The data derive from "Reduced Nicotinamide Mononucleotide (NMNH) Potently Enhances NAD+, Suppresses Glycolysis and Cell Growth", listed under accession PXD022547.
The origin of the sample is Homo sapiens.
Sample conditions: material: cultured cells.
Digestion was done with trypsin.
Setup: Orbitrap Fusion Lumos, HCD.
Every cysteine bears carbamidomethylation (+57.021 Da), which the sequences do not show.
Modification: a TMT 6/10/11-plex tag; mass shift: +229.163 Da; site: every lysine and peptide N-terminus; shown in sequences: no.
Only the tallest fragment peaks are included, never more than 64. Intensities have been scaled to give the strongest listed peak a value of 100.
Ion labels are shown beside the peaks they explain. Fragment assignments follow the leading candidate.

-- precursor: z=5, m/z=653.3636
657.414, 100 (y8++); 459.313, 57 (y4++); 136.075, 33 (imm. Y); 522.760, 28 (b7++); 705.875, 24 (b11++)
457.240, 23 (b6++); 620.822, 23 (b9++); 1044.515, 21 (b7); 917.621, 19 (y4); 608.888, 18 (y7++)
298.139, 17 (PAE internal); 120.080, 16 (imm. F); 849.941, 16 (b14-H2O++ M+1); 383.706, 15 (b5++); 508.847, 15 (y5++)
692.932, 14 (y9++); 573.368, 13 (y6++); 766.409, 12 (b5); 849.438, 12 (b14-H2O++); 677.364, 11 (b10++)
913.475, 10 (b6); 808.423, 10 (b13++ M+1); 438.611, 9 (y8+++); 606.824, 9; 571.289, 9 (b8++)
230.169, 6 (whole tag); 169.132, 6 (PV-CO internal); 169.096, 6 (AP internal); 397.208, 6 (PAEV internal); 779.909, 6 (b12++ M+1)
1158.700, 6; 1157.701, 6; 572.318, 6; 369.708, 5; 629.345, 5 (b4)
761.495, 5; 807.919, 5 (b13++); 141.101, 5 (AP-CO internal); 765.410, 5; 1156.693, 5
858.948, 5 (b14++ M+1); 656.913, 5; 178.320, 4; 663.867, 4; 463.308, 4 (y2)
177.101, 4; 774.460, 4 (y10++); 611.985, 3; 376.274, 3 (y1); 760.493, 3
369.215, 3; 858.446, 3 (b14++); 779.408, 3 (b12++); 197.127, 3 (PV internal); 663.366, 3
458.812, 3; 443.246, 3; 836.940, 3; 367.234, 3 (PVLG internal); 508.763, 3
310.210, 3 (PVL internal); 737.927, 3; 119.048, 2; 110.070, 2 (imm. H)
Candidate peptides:
  LNDGHFMPVLGFGTYAPAEVPKSK - 99%
PTMs: only the fixed ones; Chemical formula: C143[13C]12H239N32[15N]3O39S; Precursor mass error: -0.4 ppm; Intensity explained: 87%; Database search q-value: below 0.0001; Observed mass: 3261.782 Da; Residues whose order the peaks leave open: L1-G4, P21-K22